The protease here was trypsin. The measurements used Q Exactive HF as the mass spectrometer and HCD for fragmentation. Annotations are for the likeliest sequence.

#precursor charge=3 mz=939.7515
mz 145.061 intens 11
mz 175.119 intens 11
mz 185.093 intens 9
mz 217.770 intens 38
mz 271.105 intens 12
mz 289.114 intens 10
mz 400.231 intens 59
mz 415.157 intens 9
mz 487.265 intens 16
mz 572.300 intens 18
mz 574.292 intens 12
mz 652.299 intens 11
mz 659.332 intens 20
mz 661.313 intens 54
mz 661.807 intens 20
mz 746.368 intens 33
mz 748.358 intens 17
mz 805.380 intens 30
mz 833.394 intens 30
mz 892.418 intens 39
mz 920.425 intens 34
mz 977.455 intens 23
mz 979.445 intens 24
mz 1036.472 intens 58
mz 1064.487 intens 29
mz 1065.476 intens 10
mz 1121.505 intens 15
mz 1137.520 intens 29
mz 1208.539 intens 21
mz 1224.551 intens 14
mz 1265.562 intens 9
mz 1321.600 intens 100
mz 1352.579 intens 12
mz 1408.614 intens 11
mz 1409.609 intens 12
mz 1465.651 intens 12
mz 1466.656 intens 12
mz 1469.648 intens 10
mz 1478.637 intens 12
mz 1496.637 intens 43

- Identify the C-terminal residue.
  Arginine (R).

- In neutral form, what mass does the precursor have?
  2816.233 Da, where the mass equals 3 times (m/z − 1.00728).

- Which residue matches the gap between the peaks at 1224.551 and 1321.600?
  Subtraction gives 97.049, which matches the residue mass of proline (P) (97.053).

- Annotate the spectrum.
  175.119 y1; 400.231 y4; 487.265 y5; 574.292 y6; 661.313 y7; 748.358 y8; 805.380 y9; 892.418 y10; 979.445 y11; 1036.472 y12; 1137.520 y13; 1224.551 y14; 1321.600 y15; 1408.614 y16; 1465.651 y17; 572.300 b5; 659.332 b6; 746.368 b7; 833.394 b8; 920.425 b9; 977.455 b10; 1064.487 b11; 1121.505 b12; 1208.539 b13; 1265.562 b14; 1352.579 b15; 1409.609 b16; 1496.637 b17; 652.299 y15-H2O 2+; 1478.637 b17-H2O; 145.061 int SG; 185.093 int SP; 271.105 int NSS-H2O; 289.114 int NSS; 1466.656 y17 iso1

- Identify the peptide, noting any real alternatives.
  (+229.16)-GGGGNSSSSGSGSGSGSPSTGSSGSSSSPGAR (0.99)

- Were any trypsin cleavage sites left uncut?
  None present.

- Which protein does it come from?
  Aspartate-beta-hydroxylase (Asph, A0ABK0M848), residues 9 to 40.